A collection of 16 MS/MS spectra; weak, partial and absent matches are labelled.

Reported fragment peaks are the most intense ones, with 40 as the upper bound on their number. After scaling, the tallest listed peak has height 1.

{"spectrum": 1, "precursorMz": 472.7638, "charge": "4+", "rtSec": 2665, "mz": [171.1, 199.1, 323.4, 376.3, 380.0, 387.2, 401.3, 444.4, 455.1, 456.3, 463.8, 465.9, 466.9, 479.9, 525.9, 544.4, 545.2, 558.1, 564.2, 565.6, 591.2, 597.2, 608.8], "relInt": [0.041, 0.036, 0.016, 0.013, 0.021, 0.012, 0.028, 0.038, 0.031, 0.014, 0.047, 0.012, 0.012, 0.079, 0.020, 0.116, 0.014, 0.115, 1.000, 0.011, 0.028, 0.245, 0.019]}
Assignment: VVDRDSEEAEIIRK[+229.1629] (99%)
Theoretical neutral mass: 1887.0264 Da
Intensity explained: 88%
Protein: Poly [ADP-ribose] polymerase 1 (PARP1, P09874)
Protein's organism: Homo sapiens
Peak identities: y12³⁺ at 564.2 | y13³⁺ at 597.2 | y7²⁺ at 544.4 | y12-H2O³⁺ at 558.1 | y6²⁺ at 479.9 | a2 at 171.1 | y5²⁺ at 444.4 | b2 at 199.1 | b7²⁺ at 401.3 | y4²⁺ at 380.0 | y11³⁺ at 525.9

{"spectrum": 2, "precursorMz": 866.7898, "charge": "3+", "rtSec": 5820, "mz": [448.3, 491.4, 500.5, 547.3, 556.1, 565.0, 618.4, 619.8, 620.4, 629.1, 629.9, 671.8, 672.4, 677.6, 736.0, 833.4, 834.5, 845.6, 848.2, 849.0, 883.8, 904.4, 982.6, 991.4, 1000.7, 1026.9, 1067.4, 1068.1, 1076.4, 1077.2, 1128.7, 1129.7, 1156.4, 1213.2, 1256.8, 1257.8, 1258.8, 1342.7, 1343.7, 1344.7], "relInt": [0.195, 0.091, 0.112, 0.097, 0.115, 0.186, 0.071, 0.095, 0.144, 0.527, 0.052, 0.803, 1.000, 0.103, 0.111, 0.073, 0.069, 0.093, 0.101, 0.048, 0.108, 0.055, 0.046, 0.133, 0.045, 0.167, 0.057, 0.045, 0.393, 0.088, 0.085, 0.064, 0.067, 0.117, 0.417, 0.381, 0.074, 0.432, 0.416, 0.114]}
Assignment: K[+229.1629]QIWTLEQPPDEAGSAAVC[+57.0215]LR (80%) / [+229.1629]-KQIWTLEQPPDEAGSAAVC[+57.0215]LR (15%)
Protein: Fascin (FSCN1, Q16658)
Protein's organism: Homo sapiens
Peak identities, assuming the first: y13²⁺ at 671.8 | b8²⁺ at 629.1 | y13 at 1342.7 | b8 at 1256.8 | y13 13C at 1343.7 | b18²⁺ at 1076.4 | b8 13C at 1257.8 | y3 at 448.3 | b7²⁺ at 565.0 | b17²⁺ at 1026.9 | b16²⁺ at 991.4 | b6²⁺ at 500.5 | y14²⁺ at 736.0 | b13²⁺ at 883.8 | b9²⁺ at 677.6 | b12²⁺ or y16-H2O²⁺ at 848.2 | y4 at 547.3 | b7 at 1128.7 | y8 at 833.4 | y5 at 618.4 | b19²⁺ at 1156.4 | b7 13C at 1129.7 | y9 at 904.4 | y18²⁺ at 1000.7

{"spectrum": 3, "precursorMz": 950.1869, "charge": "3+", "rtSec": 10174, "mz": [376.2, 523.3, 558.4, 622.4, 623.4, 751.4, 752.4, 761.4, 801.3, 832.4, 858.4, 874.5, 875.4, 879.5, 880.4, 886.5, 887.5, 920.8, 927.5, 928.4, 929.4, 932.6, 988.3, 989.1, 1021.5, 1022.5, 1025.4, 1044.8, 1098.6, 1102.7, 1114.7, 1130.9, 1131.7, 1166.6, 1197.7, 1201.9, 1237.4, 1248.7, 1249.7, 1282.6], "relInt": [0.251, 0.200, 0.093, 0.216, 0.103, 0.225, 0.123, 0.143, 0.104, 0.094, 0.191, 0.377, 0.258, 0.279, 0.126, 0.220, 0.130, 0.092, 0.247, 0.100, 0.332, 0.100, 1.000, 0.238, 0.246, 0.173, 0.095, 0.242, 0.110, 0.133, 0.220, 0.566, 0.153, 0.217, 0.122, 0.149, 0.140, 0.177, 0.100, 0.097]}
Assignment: LAYVAAGDLAPINAFIGGLAAQEVM[+15.9949]K[+229.1629] (90%)
Theoretical neutral mass: 2847.5407 Da
Intensity explained: 69%
Protein: Ubiquitin-like modifier-activating enzyme 1 (UBA1, P22314)
Protein's organism: Homo sapiens
Peak identities: y17²⁺ at 988.3 | y20²⁺ at 1130.9 | b9 at 874.5 | y5 at 879.5 | b9 13C at 875.4 | y1 at 376.2 | b10-H2O at 927.5 | y7 at 1021.5 | y18²⁺ at 1044.8 | y4 at 751.4 | y21²⁺ at 1166.6 | y3 at 622.4 | y2 at 523.3 | y10 at 1248.7 | y7 13C at 1022.5 | y22²⁺ at 1201.9 | b8 at 761.4 | b25²⁺ at 1237.4 | y5 13C at 880.4 | y4 13C at 752.4 | y3 13C at 623.4 | b10-H2O 13C at 928.4 | y10 13C at 1249.7

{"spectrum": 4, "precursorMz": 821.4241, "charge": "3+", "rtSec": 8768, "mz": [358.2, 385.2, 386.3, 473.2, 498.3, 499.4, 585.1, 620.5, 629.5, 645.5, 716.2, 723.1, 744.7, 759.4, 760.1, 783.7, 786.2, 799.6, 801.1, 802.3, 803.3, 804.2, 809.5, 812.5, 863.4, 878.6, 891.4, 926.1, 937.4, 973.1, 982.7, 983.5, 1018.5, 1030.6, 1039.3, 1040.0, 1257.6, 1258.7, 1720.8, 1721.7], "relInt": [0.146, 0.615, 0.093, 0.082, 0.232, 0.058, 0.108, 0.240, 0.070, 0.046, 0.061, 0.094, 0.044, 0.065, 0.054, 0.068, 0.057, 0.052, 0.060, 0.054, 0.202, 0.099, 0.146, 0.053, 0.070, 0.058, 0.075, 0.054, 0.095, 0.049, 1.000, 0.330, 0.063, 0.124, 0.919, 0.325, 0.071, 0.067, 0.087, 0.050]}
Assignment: [+229.1629]-QPPPC[+57.0215]YLTAWDGSNFLPLR picked at isotope +1 (90%)
Theoretical neutral mass: 2460.2463 Da
Intensity explained: 60%
Protein: Guanine nucleotide-exchange factor SEC12 (PREB, Q9HCU5)
Protein's organism: Homo sapiens
Peak identities: b15²⁺ at 982.7 | b16²⁺ at 1039.3 | y3 at 385.2 | b9-H2O²⁺ at 620.5 | y4 at 498.3 | b5 at 809.5 | b1 at 358.2 | y3 13C at 386.3 | b9 at 1257.6 | y6 at 759.4 | y9 at 1018.5 | y4 13C at 499.4 | b12-H2O²⁺ at 799.6 | y5 at 645.5

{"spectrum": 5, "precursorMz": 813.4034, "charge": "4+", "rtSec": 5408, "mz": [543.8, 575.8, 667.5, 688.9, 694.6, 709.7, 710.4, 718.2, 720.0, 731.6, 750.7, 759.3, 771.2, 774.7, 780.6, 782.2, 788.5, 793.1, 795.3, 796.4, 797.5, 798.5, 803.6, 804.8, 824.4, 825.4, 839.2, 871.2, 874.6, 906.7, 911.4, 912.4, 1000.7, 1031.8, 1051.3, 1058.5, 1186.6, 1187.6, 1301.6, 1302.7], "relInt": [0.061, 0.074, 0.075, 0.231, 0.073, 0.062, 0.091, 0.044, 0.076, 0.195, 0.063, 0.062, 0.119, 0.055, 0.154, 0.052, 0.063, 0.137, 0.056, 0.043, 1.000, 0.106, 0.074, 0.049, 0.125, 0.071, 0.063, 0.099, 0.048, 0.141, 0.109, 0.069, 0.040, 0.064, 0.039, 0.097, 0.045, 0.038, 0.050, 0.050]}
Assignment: [+229.1629]-EK[+229.1629]AM[+15.9949]TDTFTLQAHDQFSPFSSSSGR picked at isotope +1 (90%)
Theoretical neutral mass: 3248.5814 Da
Intensity explained: 41%
Protein: Methylcrotonoyl-CoA carboxylase subunit alpha, mitochondrial (MCCC1, Q96RQ3)
Protein's organism: Homo sapiens
Peak identities: b14³⁺ at 688.9 | b15³⁺ at 731.6 | b16³⁺ at 780.6 | b12²⁺ at 906.7 | y8 at 824.4 | y9 at 911.4 | b11²⁺ at 871.2 | y10 at 1058.5 | y7-NH3 at 710.4 | y13²⁺ at 720.0 | b6²⁺ at 575.8 | y8 13C at 825.4 | y9 13C at 912.4 | y12 13C at 1302.7 | y12 at 1301.6 | y11 at 1186.6 | y11 13C at 1187.6

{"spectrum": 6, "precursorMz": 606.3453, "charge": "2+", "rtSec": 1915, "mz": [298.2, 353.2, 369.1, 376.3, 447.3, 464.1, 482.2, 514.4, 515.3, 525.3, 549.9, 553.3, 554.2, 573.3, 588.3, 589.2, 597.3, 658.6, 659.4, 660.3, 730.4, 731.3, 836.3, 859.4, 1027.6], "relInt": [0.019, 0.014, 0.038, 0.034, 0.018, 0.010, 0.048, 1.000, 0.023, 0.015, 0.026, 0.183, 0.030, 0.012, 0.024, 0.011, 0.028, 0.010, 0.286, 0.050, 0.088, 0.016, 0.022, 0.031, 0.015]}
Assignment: IAPAEAPDAK[+229.1629] (99%)
Theoretical neutral mass: 1210.6760 Da
Intensity explained: 91%
Protein: Insulin-like growth factor 2 mRNA-binding protein 3 (IGF2BP3, O00425)
Protein's organism: Homo sapiens
Peak identities: y8²⁺ at 514.4 | y4 at 659.4 | b6 at 553.3 | y5 at 730.4 | y4 13C at 660.3 | b5 at 482.2 | y1 at 376.3 | y6 at 859.4 | b6 13C at 554.2 | precursor-H2O²⁺ at 597.3 | y9²⁺ at 549.9 | b9 at 836.3 | y2 at 447.3 | y5 13C at 731.3 | b4 at 353.2

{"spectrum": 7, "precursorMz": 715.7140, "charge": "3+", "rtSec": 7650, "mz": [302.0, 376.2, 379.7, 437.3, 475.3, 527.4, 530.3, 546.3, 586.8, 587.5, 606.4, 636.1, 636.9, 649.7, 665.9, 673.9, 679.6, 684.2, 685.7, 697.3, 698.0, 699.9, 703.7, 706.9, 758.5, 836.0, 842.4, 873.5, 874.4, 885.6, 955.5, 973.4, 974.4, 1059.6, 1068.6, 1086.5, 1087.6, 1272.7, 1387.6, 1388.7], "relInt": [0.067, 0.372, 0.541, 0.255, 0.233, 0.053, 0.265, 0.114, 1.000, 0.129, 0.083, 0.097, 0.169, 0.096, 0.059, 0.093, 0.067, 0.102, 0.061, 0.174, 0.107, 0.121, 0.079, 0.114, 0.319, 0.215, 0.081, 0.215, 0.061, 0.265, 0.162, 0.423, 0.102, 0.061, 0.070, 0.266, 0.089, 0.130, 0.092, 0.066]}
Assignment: ISVGSDSDLVIWDPDAVK[+229.1629] (90%)
Theoretical neutral mass: 2144.1204 Da
Intensity explained: 78%
Protein: Dihydropyrimidinase-related protein 3 (DPYSL3, Q14195)
Protein's organism: Homo sapiens
Peak identities: y8²⁺ at 586.8 | y5²⁺ at 379.7 | b10 at 973.4 | y1 at 376.2 | y5 at 758.5 | b11 at 1086.5 | y7²⁺ at 530.3 | b17²⁺ at 885.6 | y6²⁺ at 437.3 | y2 at 475.3 | y6 at 873.5 | b16²⁺ at 836.0 | b12²⁺ or y9²⁺ at 636.9 | b10-H2O at 955.5 | b12 at 1272.7 | y3 at 546.3 | b10 13C at 974.4 | b13 at 1387.6 | b11 13C at 1087.6 | y13-H2O²⁺ at 842.4 | b11-H2O at 1068.6 | b13 13C at 1388.7 | y7 at 1059.6

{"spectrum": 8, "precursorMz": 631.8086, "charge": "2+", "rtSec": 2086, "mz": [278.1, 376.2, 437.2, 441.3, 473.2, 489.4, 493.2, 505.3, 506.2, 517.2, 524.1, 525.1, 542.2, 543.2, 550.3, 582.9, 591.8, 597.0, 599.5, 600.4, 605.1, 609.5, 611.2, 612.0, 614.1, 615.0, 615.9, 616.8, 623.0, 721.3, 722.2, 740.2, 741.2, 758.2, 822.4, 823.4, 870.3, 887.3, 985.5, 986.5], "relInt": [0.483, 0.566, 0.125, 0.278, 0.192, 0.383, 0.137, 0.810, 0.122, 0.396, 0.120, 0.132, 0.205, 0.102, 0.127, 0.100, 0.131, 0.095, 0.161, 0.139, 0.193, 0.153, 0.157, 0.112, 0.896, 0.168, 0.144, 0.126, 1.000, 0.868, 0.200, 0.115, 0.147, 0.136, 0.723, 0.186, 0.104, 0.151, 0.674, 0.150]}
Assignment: YNYTSEEK[+229.1629] (99%)
Theoretical neutral mass: 1261.6029 Da
Intensity explained: 67%
Peak identities: precursor-H2O²⁺ at 623.0 | y4 at 721.3 | y2 at 505.3 | y5 at 822.4 | y6 at 985.5 | y1 at 376.2 | b2 at 278.1 | b3 at 441.3 | b4 at 542.2 | y4 13C at 722.2 | y5 13C at 823.4 | b5-H2O at 611.2 | b7 at 887.3 | y6 13C at 986.5 | b6-NH3 at 741.2 | y6²⁺ at 493.2 | b6 at 758.2 | b4-NH3 at 525.1 | y7²⁺ at 550.3 | y2 13C at 506.2 | b6-H2O at 740.2 | b7-NH3 at 870.3

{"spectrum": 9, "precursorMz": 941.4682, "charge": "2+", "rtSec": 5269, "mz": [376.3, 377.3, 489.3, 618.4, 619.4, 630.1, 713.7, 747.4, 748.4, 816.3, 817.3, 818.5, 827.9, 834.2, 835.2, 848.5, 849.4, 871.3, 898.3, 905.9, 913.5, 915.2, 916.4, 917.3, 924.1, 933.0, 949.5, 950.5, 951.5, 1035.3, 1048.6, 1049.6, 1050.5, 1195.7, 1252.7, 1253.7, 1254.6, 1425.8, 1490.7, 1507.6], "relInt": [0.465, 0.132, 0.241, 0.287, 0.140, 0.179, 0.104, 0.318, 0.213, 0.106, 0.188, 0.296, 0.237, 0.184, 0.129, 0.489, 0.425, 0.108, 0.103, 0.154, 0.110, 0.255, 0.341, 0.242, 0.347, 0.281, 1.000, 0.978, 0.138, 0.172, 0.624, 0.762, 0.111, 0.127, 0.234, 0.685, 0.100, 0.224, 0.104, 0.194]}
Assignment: IDNDGDGFVTTEELK[+229.1629] (99%)
Theoretical neutral mass: 1880.9206 Da
Intensity explained: 51%
Protein: Reticulocalbin-1 (RCN1, Q15293)
Protein's organism: Homo sapiens
Peak identities: y6 at 949.5 | y7 at 1048.6 | y5 at 848.5 | y1 at 376.3 | b9-NH3 at 916.4 | y4 at 747.4 | y13-H2O²⁺ at 818.5 | y3 at 618.4 | b9-NH3 13C at 917.3 | y2 at 489.3 | y13²⁺ at 827.9 | y9 at 1252.7 | b8-NH3 at 817.3 | b8 at 834.2 | b6 at 630.1 | y3 13C at 619.4 | y1 13C at 377.3 | y8 at 1195.7 | b8-H2O at 816.3

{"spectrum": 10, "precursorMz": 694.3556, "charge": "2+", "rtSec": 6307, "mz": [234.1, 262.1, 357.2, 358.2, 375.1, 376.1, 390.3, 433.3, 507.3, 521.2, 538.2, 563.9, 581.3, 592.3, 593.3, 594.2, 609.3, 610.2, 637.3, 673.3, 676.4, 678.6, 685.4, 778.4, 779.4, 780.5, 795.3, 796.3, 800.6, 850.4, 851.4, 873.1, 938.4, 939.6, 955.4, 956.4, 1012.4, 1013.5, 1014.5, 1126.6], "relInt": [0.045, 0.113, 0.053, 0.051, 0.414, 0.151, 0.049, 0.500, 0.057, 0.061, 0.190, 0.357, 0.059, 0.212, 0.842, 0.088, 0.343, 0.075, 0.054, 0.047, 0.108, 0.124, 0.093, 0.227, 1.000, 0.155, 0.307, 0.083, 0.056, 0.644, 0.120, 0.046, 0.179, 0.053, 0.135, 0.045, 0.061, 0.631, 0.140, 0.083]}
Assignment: NFLYAWC[+57.0215]GK[+229.1629] (99%)
Theoretical neutral mass: 1386.6957 Da
Intensity explained: 92%
Protein: ATP-dependent RNA helicase A (DHX9, Q08211)
Protein's organism: Homo sapiens
Peak identities: y4 at 779.4 | y3 at 593.3 | y5 at 850.4 | y6 at 1013.5 | y2 at 433.3 | b3 at 375.1 | y7²⁺ at 563.9 | b5 at 609.3 | b6 at 795.3 | b6-NH3 at 778.4 | b5-NH3 at 592.3 | b4 at 538.2 | b7-NH3 at 938.4 | y4 13C at 780.5 | y6 13C at 1014.5 | b7 at 955.4 | y5 13C at 851.4 | b2 at 262.1 | precursor-H2O²⁺ at 685.4 | y3 13C at 594.2 | y7 at 1126.6 | b6 13C at 796.3 | b5 13C at 610.2 | b4-NH3 at 521.2 | b8 at 1012.4 | a5 at 581.3 | y6²⁺ at 507.3 | y8²⁺ at 637.3 | b3-H2O at 357.2 | y4²⁺ at 390.3 | a2 at 234.1 | b7 13C at 956.4

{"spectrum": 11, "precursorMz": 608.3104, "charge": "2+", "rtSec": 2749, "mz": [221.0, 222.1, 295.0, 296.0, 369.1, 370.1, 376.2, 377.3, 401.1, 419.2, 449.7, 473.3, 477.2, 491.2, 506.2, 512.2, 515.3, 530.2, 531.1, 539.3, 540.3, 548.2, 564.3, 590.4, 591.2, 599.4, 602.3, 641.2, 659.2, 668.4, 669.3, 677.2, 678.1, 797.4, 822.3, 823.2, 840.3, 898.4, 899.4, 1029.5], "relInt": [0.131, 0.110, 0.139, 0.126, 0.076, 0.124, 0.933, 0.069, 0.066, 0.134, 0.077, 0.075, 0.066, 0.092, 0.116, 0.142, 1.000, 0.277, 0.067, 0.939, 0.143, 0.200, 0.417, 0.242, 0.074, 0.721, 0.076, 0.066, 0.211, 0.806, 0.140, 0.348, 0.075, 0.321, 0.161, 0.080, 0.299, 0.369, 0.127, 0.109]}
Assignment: SVMTEEYK[+229.1629] (99%)
Theoretical neutral mass: 1214.6056 Da
Intensity explained: 79%
Protein: Far upstream element-binding protein 1 (FUBP1, Q96AE4)
Protein's organism: Homo sapiens
Peak identities: y6²⁺ at 515.3 | y2 at 539.3 | y1 at 376.2 | y3 at 668.4 | precursor-H2O²⁺ at 599.4 | y5 at 898.4 | b6 at 677.2 | y4 at 797.4 | b7 at 840.3 | b5-H2O at 530.2 | b6-H2O at 659.2 | b5 at 548.2 | b7-H2O at 822.3 | y2 13C at 540.3 | y3 13C at 669.3 | b4 at 419.2 | y5 13C at 899.4 | y6 at 1029.5 | b7-H2O 13C at 823.2 | y5²⁺ at 449.7 | b6 13C at 678.1 | y1 13C at 377.3 | b5-H2O 13C at 531.1 | b4-H2O at 401.1

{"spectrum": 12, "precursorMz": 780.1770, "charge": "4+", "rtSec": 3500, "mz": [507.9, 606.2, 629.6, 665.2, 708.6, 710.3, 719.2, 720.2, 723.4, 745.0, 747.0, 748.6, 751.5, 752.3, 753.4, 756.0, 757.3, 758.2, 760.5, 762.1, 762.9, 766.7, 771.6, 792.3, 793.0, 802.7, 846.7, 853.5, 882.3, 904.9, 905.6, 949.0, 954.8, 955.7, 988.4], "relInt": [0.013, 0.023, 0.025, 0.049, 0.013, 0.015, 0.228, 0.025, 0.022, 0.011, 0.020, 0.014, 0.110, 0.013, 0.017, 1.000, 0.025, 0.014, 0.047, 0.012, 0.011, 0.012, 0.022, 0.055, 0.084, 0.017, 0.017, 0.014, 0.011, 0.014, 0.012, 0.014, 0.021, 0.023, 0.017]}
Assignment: [+229.1629]-K[+229.1629]LGAGEGGEASVS[+79.9663]PEK[+229.1629]TSTTSK[+229.1629] (90%)
Theoretical neutral mass: 3116.6778 Da
Intensity explained: 65%
Protein: Treacle protein (TCOF1, Q13428)
Protein's organism: Homo sapiens
Peak identities: precursor-H3PO4⁴⁺ at 756.0 | y9²⁺ at 719.2 | b13-H3PO4²⁺ at 792.3 | y4 at 665.2

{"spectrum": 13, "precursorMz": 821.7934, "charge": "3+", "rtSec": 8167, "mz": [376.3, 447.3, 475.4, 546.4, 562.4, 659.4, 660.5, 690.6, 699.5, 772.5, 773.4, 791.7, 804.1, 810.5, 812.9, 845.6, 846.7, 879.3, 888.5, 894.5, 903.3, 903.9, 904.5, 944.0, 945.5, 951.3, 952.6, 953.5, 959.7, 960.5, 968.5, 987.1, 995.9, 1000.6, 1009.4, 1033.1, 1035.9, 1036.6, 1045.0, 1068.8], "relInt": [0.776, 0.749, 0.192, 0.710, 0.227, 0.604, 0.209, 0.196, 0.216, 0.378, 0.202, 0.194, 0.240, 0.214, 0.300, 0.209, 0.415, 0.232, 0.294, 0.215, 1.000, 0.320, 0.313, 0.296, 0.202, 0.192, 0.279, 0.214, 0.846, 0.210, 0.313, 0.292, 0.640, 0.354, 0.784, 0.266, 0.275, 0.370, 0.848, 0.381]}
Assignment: ISQAEEEDQQLLGHLLLVAK[+229.1629] (90%)
Theoretical neutral mass: 2462.3583 Da
Intensity explained: 49%
Protein: Adenosine 5'-monophosphoramidase HINT2 (HINT2, Q9BX68)
Protein's organism: Homo sapiens
Peak identities: b19²⁺ at 1045.0 | b17²⁺ at 959.7 | b18²⁺ at 1009.4 | y1 at 376.3 | y2 at 447.3 | y3 at 546.4 | y4 at 659.4 | b15²⁺ at 846.7 | y5 at 772.5 | y14²⁺ at 903.9 | y15²⁺ at 968.5 | y16²⁺ at 1033.1 | y4 13C at 660.5 | y5 13C at 773.4

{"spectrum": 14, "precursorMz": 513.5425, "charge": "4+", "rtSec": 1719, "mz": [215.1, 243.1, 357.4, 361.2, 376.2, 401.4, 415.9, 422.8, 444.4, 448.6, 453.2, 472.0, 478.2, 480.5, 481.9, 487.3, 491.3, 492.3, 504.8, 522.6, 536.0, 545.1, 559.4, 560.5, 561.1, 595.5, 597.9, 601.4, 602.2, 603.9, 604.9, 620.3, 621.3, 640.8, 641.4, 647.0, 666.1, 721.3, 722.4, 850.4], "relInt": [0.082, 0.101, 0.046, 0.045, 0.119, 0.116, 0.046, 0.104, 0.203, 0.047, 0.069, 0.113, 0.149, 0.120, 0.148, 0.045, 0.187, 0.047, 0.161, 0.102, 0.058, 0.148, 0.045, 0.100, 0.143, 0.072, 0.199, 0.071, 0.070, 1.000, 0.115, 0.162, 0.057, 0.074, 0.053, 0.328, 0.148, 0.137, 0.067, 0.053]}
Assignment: IEEDK[+229.1629]K[+229.1629]ETEDK[+229.1629] (99%)
Theoretical neutral mass: 2050.1403 Da
Intensity explained: 65%
Protein: Histone deacetylase 2 (HDAC2, Q92769)
Protein's organism: Homo sapiens
Peak identities: y9³⁺ at 603.9 | y10³⁺ at 647.0 | b7³⁺ at 444.4 | y2 at 491.3 | y3 at 620.3 | b8³⁺ at 478.2 | b7²⁺ at 666.1 | y4 at 721.3 | y1 at 376.2 | b6³⁺ at 401.4 | b5²⁺ at 422.8 | y7³⁺ at 522.6 | b2 at 243.1 | a2 at 215.1 | b6²⁺ at 601.4 | y4 13C at 722.4 | y3 13C at 621.3 | y5 at 850.4 | y2 13C at 492.3 | b4 at 487.3 | y4²⁺ at 361.2

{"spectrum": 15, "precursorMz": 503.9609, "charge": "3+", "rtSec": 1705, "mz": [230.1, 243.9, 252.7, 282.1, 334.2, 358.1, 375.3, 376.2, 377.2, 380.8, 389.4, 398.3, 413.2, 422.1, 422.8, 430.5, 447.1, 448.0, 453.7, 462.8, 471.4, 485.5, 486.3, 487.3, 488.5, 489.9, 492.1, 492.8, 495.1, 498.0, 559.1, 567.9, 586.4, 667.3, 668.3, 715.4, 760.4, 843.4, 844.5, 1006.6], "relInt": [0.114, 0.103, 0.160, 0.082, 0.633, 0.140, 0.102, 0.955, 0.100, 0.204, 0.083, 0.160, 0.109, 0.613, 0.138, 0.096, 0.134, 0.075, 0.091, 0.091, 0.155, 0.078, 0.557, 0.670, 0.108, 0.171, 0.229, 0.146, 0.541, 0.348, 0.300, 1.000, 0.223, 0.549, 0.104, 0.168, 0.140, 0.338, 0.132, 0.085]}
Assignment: K[+229.1629]LDEQYQK[+229.1629] (90%)
Theoretical neutral mass: 1508.8604 Da
Intensity explained: 72%
Protein: Prefoldin subunit 3 (VBP1, P61758)
Protein's organism: Homo sapiens
Peak identities: b7²⁺ at 567.9 | y1 at 376.2 | y2-NH3 at 487.3 | y3²⁺ at 334.2 | b5²⁺ at 422.1 | y2-H2O at 486.3 | y3 at 667.3 | precursor-H2O³⁺ at 498.0 | b5 at 843.4 | b3 at 586.4 | b4 at 715.4 | y2²⁺ at 252.7 | y4²⁺ at 398.3 | b2 at 471.4 | b4²⁺ or y1-H2O at 358.1 | b5 13C at 844.5 | b5-H2O²⁺ at 413.2 | y3 13C at 668.3 | y1 13C at 377.2 | y5²⁺ at 462.8 | y5-H2O²⁺ at 453.7 | b6 at 1006.6

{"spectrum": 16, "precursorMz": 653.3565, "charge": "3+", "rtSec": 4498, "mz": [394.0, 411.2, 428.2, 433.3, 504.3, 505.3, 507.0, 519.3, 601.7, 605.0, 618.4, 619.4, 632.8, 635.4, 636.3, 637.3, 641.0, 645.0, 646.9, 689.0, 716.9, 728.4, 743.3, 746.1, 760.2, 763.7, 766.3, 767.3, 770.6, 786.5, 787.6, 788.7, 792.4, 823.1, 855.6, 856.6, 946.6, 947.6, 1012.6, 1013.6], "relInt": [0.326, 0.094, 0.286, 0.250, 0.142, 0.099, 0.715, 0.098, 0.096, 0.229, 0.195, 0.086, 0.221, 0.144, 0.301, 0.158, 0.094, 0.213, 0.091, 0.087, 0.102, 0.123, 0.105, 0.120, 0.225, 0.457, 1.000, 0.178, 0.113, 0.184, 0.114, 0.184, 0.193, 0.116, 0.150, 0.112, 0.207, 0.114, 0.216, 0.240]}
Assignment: ANELPQPPVPEPANAGK[+229.1629] (99%)
Theoretical neutral mass: 1957.0472 Da
Intensity explained: 64%
Protein: General transcription factor II-I (GTF2I, P78347)
Protein's organism: Homo sapiens
Peak identities: y13²⁺ at 766.3 | y8²⁺ at 507.0 | b15²⁺ at 763.7 | y6²⁺ at 394.0 | b6-NH3 at 636.3 | b4 at 428.2 | y2 at 433.3 | y10²⁺ at 605.0 | y8 at 1012.6 | b9 at 946.6 | y4 at 618.4 | y6 at 786.5 | b6-NH3 13C at 637.3 | b12²⁺ at 635.4 | y3 at 504.3 | y6 13C at 787.6 | b9 13C at 947.6 | b4-NH3 at 411.2 | y4 13C at 619.4

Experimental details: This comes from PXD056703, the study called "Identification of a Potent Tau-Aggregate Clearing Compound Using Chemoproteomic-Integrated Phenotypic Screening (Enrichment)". This sample is of Homo sapiens origin. Conditions of this sample: strain: SH-SY5Y; material: cell lysate; extract: streptavidin enrichment of probe-labelled proteins. Digestion enzyme: trypsin. Precursors were fragmented using CID; instrument: Orbitrap Fusion Lumos. Fragment m/z values are accurate only to about 0.5.